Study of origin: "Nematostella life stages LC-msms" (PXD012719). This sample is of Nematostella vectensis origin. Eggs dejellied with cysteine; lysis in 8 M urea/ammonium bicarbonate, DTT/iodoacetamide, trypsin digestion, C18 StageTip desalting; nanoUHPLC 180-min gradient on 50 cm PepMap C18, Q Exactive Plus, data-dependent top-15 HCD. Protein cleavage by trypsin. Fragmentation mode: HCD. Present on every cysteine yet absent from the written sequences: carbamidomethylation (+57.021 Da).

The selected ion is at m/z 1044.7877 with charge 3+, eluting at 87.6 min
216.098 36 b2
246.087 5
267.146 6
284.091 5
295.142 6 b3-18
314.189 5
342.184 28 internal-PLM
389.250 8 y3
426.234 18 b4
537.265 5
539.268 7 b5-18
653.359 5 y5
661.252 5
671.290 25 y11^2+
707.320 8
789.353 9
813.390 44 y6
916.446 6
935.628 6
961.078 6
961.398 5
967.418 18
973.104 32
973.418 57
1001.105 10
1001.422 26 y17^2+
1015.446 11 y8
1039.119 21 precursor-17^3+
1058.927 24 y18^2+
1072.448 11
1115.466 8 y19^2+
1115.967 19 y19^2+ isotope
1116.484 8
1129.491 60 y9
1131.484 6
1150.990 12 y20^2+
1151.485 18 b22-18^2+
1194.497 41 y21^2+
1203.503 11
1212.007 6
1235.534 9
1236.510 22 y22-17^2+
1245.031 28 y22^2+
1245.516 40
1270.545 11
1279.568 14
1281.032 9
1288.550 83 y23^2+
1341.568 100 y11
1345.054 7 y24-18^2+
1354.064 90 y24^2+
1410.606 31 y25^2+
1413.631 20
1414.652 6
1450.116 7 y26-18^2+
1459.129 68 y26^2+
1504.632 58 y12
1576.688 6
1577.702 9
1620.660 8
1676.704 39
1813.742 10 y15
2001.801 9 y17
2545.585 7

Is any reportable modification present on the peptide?
No.

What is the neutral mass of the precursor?
From (m/z − 1.00728) × 3 we get 3131.341 Da.

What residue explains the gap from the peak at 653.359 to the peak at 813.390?
Observed difference: 160.031. Matching residue: cysteine (C) with carbamidomethylation. Residue mass: 160.031.

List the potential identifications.
NTPLMSTSALDTSHGDYPDNSDCTYTIR (0.99)

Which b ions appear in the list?
b2 and b4.